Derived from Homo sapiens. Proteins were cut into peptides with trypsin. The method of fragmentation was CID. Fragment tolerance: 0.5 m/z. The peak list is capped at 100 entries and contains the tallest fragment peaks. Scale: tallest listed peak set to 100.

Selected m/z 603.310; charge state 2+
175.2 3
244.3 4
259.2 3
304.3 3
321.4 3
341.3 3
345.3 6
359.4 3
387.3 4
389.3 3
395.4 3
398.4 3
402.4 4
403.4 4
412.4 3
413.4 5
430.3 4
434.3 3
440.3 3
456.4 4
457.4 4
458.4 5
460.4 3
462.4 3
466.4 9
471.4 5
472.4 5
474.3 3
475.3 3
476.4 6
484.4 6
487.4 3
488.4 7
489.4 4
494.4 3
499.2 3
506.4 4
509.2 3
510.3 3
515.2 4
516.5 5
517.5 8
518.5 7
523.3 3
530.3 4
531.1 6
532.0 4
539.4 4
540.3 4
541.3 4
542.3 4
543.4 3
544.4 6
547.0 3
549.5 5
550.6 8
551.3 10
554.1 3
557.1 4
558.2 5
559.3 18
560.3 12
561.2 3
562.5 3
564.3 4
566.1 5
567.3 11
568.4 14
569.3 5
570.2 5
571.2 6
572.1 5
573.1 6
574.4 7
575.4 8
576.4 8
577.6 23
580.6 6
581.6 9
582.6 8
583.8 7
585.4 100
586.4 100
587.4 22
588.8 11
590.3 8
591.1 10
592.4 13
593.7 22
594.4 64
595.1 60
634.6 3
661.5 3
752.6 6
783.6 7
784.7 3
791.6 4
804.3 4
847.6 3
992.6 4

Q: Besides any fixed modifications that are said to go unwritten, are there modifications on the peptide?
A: No, nothing to report.

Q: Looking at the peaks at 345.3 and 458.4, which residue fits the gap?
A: With a residue mass of 113.1, leucine or isoleucine (L/I) matches the gap of 113.1.

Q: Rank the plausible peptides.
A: MRAEMELGLR
Confidence: good

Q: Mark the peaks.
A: 175.2 (y1), 345.3 (y3), 458.4 (y4), 594.4 (precursor-H2O(2+))

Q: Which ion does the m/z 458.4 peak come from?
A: m/z 458.4 is assigned as y4, that is, the last 4 residues (LGLR), charge 1+.